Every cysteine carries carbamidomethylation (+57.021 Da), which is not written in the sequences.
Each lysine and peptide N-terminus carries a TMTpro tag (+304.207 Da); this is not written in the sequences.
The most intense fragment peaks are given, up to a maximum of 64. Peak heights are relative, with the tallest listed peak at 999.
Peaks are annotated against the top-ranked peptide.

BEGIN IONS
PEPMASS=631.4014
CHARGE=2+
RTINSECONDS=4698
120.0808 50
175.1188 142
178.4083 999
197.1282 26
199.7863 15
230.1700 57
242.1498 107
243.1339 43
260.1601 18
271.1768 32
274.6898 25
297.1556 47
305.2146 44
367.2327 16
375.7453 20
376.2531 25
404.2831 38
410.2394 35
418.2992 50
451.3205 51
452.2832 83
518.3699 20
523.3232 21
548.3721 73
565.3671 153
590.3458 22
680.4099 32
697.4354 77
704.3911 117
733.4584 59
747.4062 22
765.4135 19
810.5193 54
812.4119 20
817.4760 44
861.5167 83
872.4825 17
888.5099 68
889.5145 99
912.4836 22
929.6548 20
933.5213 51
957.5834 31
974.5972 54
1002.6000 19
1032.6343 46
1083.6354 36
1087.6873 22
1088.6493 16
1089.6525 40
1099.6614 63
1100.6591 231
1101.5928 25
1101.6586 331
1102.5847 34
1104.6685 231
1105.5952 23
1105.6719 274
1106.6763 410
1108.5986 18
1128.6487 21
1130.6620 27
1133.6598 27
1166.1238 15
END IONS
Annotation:
- y1 +R, 175.1188
- y6, 697.4354
- y7 +L, 810.5193
- b1 +F, 452.2832
- b2 +L, 565.3671
- b4 +PA, 733.4584
- b5 +Q, 861.5167
- b6 +L, 974.5972
- b7 +L, 1087.6873
- y2-NH3, 271.1768
- y6-NH3, 680.4099
- imm(F), 120.0808
- cleaved tag, 305.2146
Best candidate: FLPAQLLR
Reliability: 0.99
Modified residues: only the fixed ones | Molecular formula: C54[13C]7H101N13[15N]2O13 | Calculated mass: 1260.7879 Da | Share of listed intensity explained: 18% | Backbone bonds with an ion: 6 of 7 | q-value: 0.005 | Protein match: Amino acid transporter heavy chain SLC3A2 (SLC3A2, P08195) | Protein positions: 444-451 | Precursor neutral mass: 1260.788 Da | Termini: one end was not made by the enzyme | Order taken from the database: P3-A4

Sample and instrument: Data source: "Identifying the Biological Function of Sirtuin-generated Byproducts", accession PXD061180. Biological source: Homo sapiens. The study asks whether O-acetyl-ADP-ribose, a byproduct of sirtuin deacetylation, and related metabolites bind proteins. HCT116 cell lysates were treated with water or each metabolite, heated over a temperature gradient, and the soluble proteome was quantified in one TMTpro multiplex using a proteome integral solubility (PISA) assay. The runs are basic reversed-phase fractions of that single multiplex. Recorded for this sample: strain: HCT116; material: cell lysate; extract: soluble fraction after 48-58 °C heat gradient; multiplexed treatments: water control, O-acetyl-ADP-ribose, ADP-ribose, nicotinamide, NAD, AMP (1 mM each). Cleaved with trypsin. Instrument: Orbitrap Fusion Lumos; fragmentation: HCD.